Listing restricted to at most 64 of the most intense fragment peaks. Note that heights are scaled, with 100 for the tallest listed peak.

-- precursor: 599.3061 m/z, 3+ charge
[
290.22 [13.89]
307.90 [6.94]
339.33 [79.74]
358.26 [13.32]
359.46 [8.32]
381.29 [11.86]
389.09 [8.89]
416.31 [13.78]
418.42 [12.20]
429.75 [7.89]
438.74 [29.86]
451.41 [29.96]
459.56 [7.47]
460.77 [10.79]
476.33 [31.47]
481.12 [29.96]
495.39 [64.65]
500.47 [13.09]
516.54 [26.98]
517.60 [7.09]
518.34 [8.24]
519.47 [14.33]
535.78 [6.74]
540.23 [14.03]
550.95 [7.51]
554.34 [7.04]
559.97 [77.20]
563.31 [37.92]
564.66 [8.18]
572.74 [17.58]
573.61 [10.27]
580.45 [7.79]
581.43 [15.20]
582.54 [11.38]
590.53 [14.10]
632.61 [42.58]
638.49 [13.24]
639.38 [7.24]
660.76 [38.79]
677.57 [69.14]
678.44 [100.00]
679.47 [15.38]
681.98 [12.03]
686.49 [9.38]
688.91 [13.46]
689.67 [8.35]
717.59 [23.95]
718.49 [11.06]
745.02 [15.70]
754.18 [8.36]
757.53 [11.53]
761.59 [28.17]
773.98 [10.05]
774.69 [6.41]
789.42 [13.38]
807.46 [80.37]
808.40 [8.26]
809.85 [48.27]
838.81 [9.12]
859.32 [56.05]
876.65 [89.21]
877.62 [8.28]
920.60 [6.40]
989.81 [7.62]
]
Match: (tmtpro)-LTLEDLEDSWDR (almost certain)
Mods: a TMTpro tag on the N-terminus | Elemental formula: C72[13C]7H123N17[15N]2O28 | Calculated mass: 1794.8960 Da | Bond coverage: 10 of 11 | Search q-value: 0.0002 | Source protein: Pre-mRNA-processing-splicing factor 8 (PRPF8, Q6P2Q9) | Protein positions: 1403-1414 | Organism: Homo sapiens | Measured neutral mass: 1794.896 Da
Labelled peaks: 290.22 [y2+]; 476.33 [y3+]; 563.31 [y4+]; 678.44 [y5+]; 807.46 [y6+]; 920.60 [y7+]; 460.77 [y7++]; 518.34 [y8++]; 418.42 [b1+]; 519.47 [b2+]; 632.61 [b3+]; 761.59 [b4+]; 876.65 [b5+]; 989.81 [b6+]; 495.39 [b6++]; 559.97 [b7++]; 660.76 [b9++]; 754.18 [b10++]; 550.95 [b7-H2O++]; 745.02 [b10-H2O++]; 679.47 [y5+ isotope]; 808.40 [y6+ isotope]; 877.62 [b5+ isotope]

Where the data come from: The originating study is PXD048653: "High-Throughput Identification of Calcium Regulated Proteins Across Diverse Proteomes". Sample species: Homo sapiens. Sample conditions: strain: HEK293T; material: cell lysate, soluble fraction after heating; treatment: thermal gradient 42-62 °C (PISA). The protease used was trypsin. The spectra come from Orbitrap Eclipse, and fragmentation was by CID. Fragment masses are of low resolution, good to about 0.5 m/z.